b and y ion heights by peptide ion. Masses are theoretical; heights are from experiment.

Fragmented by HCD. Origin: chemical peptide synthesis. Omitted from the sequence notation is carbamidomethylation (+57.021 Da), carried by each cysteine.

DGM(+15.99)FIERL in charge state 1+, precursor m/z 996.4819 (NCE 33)
(288.20,1000) (y2)|(320.09,631) (b3)|(417.25,158) (y3)|(467.16,368) (b4)|(530.33,158) (y4)|(580.24,105) (b5)
(677.40,316) (y5)|(865.39,211) (b7)|(881.45,842) (y7)

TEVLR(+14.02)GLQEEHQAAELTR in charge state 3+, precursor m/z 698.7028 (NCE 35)
(175.12,200) (y1)|(231.10,300) (b2)|(276.17,50) (y2)|(330.17,90) (b3)|(389.25,180) (y3)|(456.27,20) (b8(2+))
(463.25,220) (y8(2+))|(518.29,90) (y4)|(520.79,40) (b9(2+))|(527.77,10) (y9(2+))|(589.33,380) (y5)|(592.29,10) (y10(2+))
(613.37,40) (b5)|(653.84,300) (b11(2+))|(660.37,1000) (y6)|(670.39,40) (b6)|(717.87,290) (b12(2+))|(741.37,90) (y13(2+))
(753.39,120) (b13(2+))|(783.47,130) (b7)|(788.43,790) (y7)|(788.91,60) (b14(2+))|(853.43,110) (b15(2+))|(882.97,50) (y15(2+))
(911.53,160) (b8)|(925.48,270) (y8)|(932.51,90) (y16(2+))|(997.03,20) (y17(2+))|(1040.57,320) (b9)|(1054.53,50) (y9)
(1169.62,680) (b10)|(1183.57,40) (y10)|(1306.68,60) (b11)

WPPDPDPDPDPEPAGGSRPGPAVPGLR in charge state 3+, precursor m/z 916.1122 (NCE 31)
(175.12,30) (y1)|(284.14,70) (b2)|(381.19,10) (b3)|(442.28,20) (y4)|(496.22,30) (b4)|(694.89,140) (y15(2+))
(708.30,20) (b6)|(807.94,1000) (y17(2+))|(863.51,30) (y9)|(913.98,480) (y19(2+))|(920.38,20) (b8)|(1020.02,260) (y21(2+))
(1126.06,110) (y23(2+))|(1132.46,20) (b10)|(1232.10,50) (y25(2+))

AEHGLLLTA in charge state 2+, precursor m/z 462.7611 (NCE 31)
(191.10,860) (y2)|(201.09,60) (b2)|(338.15,140) (b3)|(395.17,240) (b4)|(418.24,60) (b8(2+))|(508.25,620) (b5)
(621.34,1000) (b6)|(734.42,440) (b7)

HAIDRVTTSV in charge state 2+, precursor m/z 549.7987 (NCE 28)
(118.09,60) (y1)|(205.12,140) (y2)|(209.10,970) (b2)|(297.16,20) (b5(2+))|(306.17,40) (y3)|(322.19,100) (b3)
(346.70,30) (b6(2+))|(397.22,130) (b7(2+))|(407.21,20) (y4)|(437.21,60) (b4)|(447.74,250) (b8(2+))|(491.26,380) (b9(2+))
(593.32,30) (b5)|(662.38,100) (y6)|(692.38,50) (b6)|(777.41,210) (y7)|(793.43,60) (b7)|(890.49,1000) (y8)
(894.48,70) (b8)|(961.53,830) (y9)|(981.51,30) (b9)